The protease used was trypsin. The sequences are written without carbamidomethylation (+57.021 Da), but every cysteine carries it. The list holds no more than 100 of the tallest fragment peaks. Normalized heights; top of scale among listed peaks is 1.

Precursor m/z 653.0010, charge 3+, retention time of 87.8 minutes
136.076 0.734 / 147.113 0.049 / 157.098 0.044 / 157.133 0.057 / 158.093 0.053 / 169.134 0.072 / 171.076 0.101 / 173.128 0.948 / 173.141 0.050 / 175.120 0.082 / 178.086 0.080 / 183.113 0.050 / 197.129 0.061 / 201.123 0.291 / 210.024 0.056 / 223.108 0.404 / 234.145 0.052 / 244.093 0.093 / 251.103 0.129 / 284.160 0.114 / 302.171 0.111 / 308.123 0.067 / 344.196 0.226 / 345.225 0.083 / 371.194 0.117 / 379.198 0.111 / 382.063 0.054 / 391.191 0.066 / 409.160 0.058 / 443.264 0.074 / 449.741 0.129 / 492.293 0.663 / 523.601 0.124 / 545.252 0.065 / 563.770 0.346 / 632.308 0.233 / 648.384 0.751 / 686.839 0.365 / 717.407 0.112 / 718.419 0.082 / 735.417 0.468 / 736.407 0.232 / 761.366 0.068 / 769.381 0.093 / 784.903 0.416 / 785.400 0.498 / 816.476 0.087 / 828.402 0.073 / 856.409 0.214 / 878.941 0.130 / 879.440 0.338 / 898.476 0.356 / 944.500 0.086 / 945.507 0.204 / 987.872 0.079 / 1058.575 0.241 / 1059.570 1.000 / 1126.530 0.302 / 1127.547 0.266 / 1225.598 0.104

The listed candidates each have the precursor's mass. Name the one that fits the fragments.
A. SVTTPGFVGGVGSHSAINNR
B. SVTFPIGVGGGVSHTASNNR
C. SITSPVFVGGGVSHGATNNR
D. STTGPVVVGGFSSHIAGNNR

C (SITSPVFVGGGVSHGATNNR). Count of matched b and y ions: 2 for A, 1 for B, 14 for C and 1 for D.

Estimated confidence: 99%
Marked peaks: y1-NH3+ at 158.093, a2+ at 173.128, y1+ at 175.120, b2-H2O+ at 183.113, b2+ at 201.123, b3-H2O+ at 284.160, b3+ at 302.171, PVF internal at 344.196, b4-H2O+ at 371.194, PVFV internal at 443.264, y12++ at 563.770, y6+ at 632.308, y14++ at 686.839, y7+ at 769.381, y16++ at 784.903, y16++ 13C at 785.400, y17++ at 828.402, y8+ at 856.409, y18++ at 878.941, b10+ at 945.507, y12+ at 1126.530, y13+ at 1225.598